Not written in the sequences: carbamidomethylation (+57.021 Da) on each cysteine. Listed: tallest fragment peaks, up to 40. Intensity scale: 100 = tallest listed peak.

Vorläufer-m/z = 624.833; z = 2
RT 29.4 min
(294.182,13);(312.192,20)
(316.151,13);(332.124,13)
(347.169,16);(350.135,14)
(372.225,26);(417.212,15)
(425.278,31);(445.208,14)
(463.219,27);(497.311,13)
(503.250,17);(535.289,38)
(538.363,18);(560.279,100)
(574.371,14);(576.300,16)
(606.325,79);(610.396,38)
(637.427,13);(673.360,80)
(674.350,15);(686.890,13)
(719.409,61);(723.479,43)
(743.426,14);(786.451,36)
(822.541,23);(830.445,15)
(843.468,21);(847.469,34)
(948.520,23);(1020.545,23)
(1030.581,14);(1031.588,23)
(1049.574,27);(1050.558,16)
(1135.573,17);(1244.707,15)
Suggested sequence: IDSFLLGGVN[Deamidated]GR
Est. probability: 90%
Monoisotopic mass: 1247.6510 Da | Matched intensity: 36% | Bonds covered: 8 of 11 | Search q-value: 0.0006 | Protein match: LexA repressor (lexA, Q1D406) | Position in protein: 113-124 | Taxon: Myxococcus xanthus | Order not fixed by the main ion series: G8-V9, N10-R12
Peak assignments:
(294.182,13) = ?;(312.192,20) = ?
(316.151,13) = b_3+;(332.124,13) = DSF-H2O internal
(347.169,16) = y_3+;(350.135,14) = DSF internal
(372.225,26) = ?;(417.212,15) = ?
(425.278,31) = ?;(445.208,14) = b_4-H2O+
(463.219,27) = b_4+;(497.311,13) = ?
(503.250,17) = y_5+;(535.289,38) = ?
(538.363,18) = ?;(560.279,100) = y_6+
(574.371,14) = ?;(576.300,16) = b_5+
(606.325,79) = ?;(610.396,38) = ?
(637.427,13) = ?;(673.360,80) = y_7+
(674.350,15) = ?;(686.890,13) = ?
(719.409,61) = ?;(723.479,43) = ?
(743.426,14) = ?;(786.451,36) = y_8+
(822.541,23) = ?;(830.445,15) = ?
(843.468,21) = ?;(847.469,34) = ?
(948.520,23) = ?;(1020.545,23) = y_10+
(1030.581,14) = ?;(1031.588,23) = ?
(1049.574,27) = ?;(1050.558,16) = ?
(1135.573,17) = y_11+;(1244.707,15) = ?

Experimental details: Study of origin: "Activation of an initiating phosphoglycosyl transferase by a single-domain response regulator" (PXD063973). Sampled organism(s): Myxococcus xanthus DK 1622. Conditions of this sample: strain: DK1622 background; material: cells. The peptides result from digestion with trypsin. Spectra were recorded on Orbitrap Exploris 480 using HCD fragmentation.